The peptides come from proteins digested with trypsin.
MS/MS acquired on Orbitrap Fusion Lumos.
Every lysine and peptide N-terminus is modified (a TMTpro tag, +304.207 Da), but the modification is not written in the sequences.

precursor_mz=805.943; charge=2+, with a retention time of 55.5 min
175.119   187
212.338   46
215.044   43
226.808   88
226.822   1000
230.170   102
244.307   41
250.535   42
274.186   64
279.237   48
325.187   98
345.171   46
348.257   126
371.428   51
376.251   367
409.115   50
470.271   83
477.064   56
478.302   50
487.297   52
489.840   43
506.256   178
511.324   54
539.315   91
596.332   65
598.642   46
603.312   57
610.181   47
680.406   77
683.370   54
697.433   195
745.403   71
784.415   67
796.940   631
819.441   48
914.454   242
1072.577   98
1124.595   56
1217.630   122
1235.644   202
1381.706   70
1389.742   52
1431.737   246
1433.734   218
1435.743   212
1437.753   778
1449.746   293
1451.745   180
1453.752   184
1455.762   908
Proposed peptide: unknown